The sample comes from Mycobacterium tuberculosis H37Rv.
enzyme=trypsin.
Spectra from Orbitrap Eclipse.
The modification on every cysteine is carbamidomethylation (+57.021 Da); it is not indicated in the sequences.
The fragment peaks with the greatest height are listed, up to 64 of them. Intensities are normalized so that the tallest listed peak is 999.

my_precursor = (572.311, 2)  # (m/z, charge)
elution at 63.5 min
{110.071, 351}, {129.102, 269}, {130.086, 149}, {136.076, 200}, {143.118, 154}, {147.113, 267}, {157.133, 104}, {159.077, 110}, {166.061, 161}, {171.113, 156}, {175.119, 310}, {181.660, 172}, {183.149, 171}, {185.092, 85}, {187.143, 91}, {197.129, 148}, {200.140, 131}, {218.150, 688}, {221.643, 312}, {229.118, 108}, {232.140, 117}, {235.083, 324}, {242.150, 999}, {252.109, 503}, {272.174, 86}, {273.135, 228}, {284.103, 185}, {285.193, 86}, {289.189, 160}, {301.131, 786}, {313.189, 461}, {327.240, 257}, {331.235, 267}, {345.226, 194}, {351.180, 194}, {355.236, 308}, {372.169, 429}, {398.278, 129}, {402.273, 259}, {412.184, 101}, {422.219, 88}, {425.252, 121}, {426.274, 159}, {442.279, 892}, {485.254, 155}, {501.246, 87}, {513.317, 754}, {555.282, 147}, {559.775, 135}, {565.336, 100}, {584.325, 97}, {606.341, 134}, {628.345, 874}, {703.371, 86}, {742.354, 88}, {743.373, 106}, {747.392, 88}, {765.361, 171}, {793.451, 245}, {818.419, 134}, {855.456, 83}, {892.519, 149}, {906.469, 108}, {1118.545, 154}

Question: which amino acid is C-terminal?
It is lysine (K).

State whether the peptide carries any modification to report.
The answer is no.

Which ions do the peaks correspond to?
147.113  y1+
218.150  y2+
289.189  y3+
402.273  y4+
565.336  y5+
793.451  y7+
892.519  y8+
252.109  b2+
351.180  b3+
742.354  b6+
129.102  y1-H2O+
130.086  y1-NH3+
200.140  y2-H2O+
235.083  b2-NH3+
110.071  H immonium
136.076  Y immonium

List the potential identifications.
NHVLDYLAAK
Reliability: 99%
Another precursor seems to contribute: YHALVQGHPDPSSGTIDAPIGR, 4+, precursor 572.79. Ions: y1+ 175.119, y2+ 232.140, b2+ 301.131, y3+ 345.226, b3+ 372.169, y4+ 442.279, b4+ 485.254, y5+ 513.317, b5+ 584.325, y6+ 628.345, b10+ 1118.545